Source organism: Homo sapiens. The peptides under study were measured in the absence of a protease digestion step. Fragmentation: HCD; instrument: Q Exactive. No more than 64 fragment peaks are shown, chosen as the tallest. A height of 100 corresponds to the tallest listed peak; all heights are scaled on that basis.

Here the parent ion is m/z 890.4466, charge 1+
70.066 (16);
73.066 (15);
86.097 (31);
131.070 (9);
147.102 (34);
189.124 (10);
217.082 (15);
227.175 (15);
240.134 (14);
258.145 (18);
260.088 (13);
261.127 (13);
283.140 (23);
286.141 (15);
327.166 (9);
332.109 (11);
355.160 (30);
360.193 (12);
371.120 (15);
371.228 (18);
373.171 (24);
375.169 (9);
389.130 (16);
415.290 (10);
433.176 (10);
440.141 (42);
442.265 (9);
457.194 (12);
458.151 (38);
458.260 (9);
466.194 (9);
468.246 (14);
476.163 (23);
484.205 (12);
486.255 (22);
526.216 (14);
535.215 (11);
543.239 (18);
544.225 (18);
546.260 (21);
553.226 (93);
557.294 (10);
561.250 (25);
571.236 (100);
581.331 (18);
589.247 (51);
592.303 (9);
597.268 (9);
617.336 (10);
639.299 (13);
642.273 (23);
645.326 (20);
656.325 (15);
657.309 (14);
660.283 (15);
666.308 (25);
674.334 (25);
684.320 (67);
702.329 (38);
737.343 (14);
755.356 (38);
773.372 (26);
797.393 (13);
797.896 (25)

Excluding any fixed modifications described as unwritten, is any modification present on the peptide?
None.

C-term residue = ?
Valine (V).

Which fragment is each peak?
{"189.124": "y2 +AV", "415.290": "y4 +LL", "217.082": "b2 +SE", "332.109": "b3 +D", "389.130": "b4 +G", "476.163": "b5 +S", "589.247": "b6 +L", "702.329": "b7 +L", "773.372": "b8 +A", "371.120": "b4-H2O", "458.151": "b5-H2O", "571.236": "b6-H2O", "684.320": "b7-H2O", "755.356": "b8-H2O", "561.250": "a6", "674.334": "a7", "240.134": "int(GSL-H2O)", "258.145": "int(GSL)", "260.088": "int(DGS)", "371.228": "int(GSLL)", "373.171": "int(DGSL)", "86.097": "Imm-L/I"}

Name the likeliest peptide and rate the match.
SEDGSLLAV (99%)

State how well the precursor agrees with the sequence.
The computed m/z is 890.4466; the error is therefore +0.1 ppm.